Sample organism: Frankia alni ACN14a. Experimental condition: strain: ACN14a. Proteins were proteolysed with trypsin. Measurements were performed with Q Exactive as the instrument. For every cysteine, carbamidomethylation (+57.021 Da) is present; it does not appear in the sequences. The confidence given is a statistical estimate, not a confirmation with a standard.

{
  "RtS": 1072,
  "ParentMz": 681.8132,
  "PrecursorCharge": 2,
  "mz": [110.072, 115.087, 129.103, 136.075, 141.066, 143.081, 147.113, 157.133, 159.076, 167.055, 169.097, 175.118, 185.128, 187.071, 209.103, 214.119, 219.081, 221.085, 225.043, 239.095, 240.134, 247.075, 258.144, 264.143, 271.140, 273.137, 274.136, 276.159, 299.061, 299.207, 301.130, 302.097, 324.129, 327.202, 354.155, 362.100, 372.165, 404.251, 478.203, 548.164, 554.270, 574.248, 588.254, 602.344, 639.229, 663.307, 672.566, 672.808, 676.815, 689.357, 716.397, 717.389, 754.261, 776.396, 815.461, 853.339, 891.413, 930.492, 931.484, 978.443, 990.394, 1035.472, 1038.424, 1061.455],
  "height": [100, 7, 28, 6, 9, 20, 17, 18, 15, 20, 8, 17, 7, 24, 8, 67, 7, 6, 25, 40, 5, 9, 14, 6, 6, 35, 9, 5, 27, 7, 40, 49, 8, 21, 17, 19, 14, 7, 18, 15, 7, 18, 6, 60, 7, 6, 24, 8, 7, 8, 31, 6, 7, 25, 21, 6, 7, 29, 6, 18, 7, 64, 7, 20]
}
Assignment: ADDMDVNPTKEK
Estimated confidence: confident
Modifications: none
Molecular formula: C55H91N15O23S
Precursor error: -1.1 ppm
Intensity explained: 31%
Bond coverage: 9 of 11
Protein match: Large ribosomal subunit assembly factor BipA (typA, Q0RCR8)
Fragment annotation: 129.10: y1-H2O; 147.11: y1; 159.08: a2; 187.07: b2; 258.14: y2-H2O; 276.16: y2; 302.10: b3; 327.20: int PTK; 362.10: int DDM; 404.25: y3; 548.16: b5; 602.34: y5; 672.81: p-H2O^2+; 716.40: y6; 815.46: y7; 930.49: y8